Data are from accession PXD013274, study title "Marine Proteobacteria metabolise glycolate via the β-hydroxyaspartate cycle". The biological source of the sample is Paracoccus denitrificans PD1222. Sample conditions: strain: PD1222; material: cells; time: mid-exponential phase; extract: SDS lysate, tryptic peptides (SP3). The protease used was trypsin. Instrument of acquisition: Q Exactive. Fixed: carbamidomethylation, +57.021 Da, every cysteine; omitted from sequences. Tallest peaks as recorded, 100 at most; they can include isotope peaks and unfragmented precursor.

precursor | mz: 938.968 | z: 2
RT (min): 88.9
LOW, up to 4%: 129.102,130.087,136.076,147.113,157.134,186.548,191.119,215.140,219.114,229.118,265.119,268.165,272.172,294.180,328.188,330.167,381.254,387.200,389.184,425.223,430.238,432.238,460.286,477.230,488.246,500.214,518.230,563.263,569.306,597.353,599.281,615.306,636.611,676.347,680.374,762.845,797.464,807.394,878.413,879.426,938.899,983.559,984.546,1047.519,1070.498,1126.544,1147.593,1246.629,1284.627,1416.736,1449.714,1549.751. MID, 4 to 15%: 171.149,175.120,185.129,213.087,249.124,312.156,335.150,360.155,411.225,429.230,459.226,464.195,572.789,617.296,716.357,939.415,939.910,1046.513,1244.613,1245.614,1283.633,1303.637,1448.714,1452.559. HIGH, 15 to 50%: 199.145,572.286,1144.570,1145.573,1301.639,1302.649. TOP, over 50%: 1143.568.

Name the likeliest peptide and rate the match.
- VVETFGTPPAAMLVECR - 0.99

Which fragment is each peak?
{"175.120": "y1", "335.150": "y2", "464.195": "y3", "563.263": "y4", "676.347": "y5", "807.394": "y6", "878.413": "y7", "1046.513": "y9", "1143.568": "y10", "572.286": "y10^2+", "1244.613": "y11", "1301.639": "y12", "1448.714": "y13", "1549.751": "y14", "199.145": "b2", "328.188": "b3", "429.230": "b4", "1126.544": "y10-NH3", "1283.633": "y12-H2O", "411.225": "b4-H2O", "716.357": "b7-H2O", "171.149": "a2", "229.118": "int VE", "249.124": "int TF", "312.156": "int VET-H2O", "330.167": "int VET", "572.789": "y10^2+ isotope", "1047.519": "y9 isotope", "1144.570": "y10 isotope", "1145.573": "y10 2nd isotope", "1245.614": "y11 isotope", "1284.627": "y12-H2O isotope", "1302.649": "y12 isotope", "1449.714": "y13 isotope"}

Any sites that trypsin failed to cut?
No, none.

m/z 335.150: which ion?
m/z 335.150 represents y2, namely the last 2 residues (CR), charge 1+.

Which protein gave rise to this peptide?
Ribosomal large subunit pseudouridine synthase D (Pden_2215, A1B463), residues 234 to 250.

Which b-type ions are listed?
b2, b3 and b4.